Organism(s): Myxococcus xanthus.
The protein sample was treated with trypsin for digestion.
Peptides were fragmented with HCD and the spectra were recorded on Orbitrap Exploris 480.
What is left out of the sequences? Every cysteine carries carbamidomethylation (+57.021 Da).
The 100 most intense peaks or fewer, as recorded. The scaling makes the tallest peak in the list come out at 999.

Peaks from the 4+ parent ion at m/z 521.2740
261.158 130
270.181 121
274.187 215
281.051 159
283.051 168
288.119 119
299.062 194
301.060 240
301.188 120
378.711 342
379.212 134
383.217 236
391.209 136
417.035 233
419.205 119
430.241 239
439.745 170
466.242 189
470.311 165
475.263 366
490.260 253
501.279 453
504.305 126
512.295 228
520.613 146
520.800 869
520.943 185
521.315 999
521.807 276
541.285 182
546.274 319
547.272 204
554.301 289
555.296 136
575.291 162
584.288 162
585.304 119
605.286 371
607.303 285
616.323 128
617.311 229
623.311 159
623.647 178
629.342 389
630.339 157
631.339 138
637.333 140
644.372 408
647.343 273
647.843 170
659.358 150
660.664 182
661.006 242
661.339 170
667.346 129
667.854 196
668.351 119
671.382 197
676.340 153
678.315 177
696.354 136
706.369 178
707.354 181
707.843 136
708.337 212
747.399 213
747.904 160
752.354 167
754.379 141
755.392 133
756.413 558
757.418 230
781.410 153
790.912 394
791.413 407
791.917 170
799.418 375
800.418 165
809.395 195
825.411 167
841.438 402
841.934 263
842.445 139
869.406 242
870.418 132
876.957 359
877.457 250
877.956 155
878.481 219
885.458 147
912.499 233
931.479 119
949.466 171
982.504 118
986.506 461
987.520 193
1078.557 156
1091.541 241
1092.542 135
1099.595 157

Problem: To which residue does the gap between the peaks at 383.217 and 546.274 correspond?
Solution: The gap is 163.057, which matches tyrosine (Y), residue mass 163.063.

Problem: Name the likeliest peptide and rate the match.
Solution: LSEATSSIGHITEPLYHAR
Assignment confidence: 0.90

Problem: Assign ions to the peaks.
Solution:
y6	756.413
y8	986.506
y14++ 13C	791.413
y15++	841.438
y14++	790.912
y16++	876.957
y6++	378.711
y4	546.274
y11++	647.343
y15++ 13C	841.934
y16++ 13C	877.457
y3	383.217
y6 13C	757.418
y13++	747.399
y4 13C	547.272
y9-H2O++	541.285
y11++ 13C	647.843
y14++ 13C2	791.917
y13++ 13C	747.904
y9	1099.595
b11-H2O	1078.557
y16++ 13C2	877.956
y5	659.358
y7	885.458
y6++ 13C	379.212
int. SEA	288.119